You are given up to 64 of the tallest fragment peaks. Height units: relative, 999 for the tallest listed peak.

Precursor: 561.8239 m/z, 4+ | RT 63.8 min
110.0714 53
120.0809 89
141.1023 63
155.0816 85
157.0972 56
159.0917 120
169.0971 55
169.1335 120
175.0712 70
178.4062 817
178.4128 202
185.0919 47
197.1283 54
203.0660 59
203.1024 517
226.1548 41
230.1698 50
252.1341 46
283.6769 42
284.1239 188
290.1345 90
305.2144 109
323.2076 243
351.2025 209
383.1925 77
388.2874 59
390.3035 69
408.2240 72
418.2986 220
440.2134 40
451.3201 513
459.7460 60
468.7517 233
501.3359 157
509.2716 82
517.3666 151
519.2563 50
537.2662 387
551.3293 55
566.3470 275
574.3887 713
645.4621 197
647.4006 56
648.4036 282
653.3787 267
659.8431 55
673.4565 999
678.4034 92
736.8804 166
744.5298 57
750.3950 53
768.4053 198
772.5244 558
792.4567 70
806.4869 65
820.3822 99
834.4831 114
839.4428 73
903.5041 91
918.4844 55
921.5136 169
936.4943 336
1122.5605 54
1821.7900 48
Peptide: [TMTpro]-LVGVVPGPVGEPADSDK[TMTpro] (confidence 0.99)
PTMs: a TMTpro tag on the N-terminus and a TMTpro tag on K17
Chemical formula: C88[13C]14H168N20[15N]4O31
Mass error: +0.3 ppm
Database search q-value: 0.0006
From protein: Probable cysteine--tRNA ligase, mitochondrial (CARS2, Q9HA77)
Location: 207-223
Species: Homo sapiens
Stretches of unproven order: P6-G7, P8-V9, G10-E11
Identified fragments: int(PA-CO) = 141.1023, int(PG) = 155.0816, int(VG) = 157.0972, int(PA) = 169.0971, int(VP-CO) = 169.1335, int(DS-CO) = 175.0712, int(VP) = 197.1283, int(DS) = 203.0660, int(PGP) = 252.1341, y2++ = 283.6769, int(GEP) = 284.1239, tag ion = 305.2144, int(VPGP) = 351.2025, int(PVGE) = 383.1925, a1+ = 390.3035, int(PGPVG) = 408.2240, b1+ = 418.2986, y1+ = 451.3201, y6-H2O++ = 459.7460, y6++ = 468.7517, b2+ = 517.3666, int(PGPVGE) = 537.2662, y2+ = 566.3470, b3+ = 574.3887, a4+ = 645.4621, y3+ = 653.3787, y10++ = 659.8431, b4+ = 673.4565, y12++ = 736.8804, a5+ = 744.5298, y4-H2O+ = 750.3950, y4+ = 768.4053, b5+ = 772.5244, y5+ = 839.4428, y6-H2O+ = 918.4844, y6+ = 936.4943, y8+ = 1122.5605

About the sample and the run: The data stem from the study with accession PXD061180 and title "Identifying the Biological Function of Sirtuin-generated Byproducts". Sample origin: Homo sapiens. Experimental condition: strain: HCT116; material: cell lysate; extract: soluble fraction after 48-58 °C heat gradient; multiplexed treatments: water control, O-acetyl-ADP-ribose, ADP-ribose, nicotinamide, NAD, AMP (1 mM each). Enzymatic digestion was performed using trypsin. Fragment spectra were generated by HCD and measured on Orbitrap Fusion Lumos.